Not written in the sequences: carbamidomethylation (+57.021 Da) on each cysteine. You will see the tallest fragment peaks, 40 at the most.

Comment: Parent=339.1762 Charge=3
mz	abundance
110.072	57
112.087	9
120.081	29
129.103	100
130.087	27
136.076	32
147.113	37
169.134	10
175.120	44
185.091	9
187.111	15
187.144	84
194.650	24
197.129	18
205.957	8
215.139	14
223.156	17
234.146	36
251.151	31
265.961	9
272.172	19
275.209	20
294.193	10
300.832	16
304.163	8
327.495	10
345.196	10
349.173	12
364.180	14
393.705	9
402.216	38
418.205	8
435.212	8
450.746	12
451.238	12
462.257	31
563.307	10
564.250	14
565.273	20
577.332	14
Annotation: 175.120 -> y1, 402.216 -> y6++, 120.081 -> imm F, 272.172 -> y2, 300.832 -> y7+++, 450.746 -> y7++, 345.196 -> y5++, 112.087 -> imm R-NH3, 393.705 -> y6-NH3++, 185.091 -> a2
Call: DPNNFRPR [high]
Modifications: none
Molecular formula: C43H66N16O13
Precursor mass error: +7.1 ppm
Backbone bonds with an ion: 5 of 7
Residues the ladder does not order: N4-R6

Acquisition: Material from Bombyx mori was analysed. Recorded for this sample: material: whole animal; time: pupa, day 3 post-pupation; stage: pupa. Peptides were generated by digestion with trypsin. The instrument in this experiment was Orbitrap Exploris 480; ions were fragmented by HCD.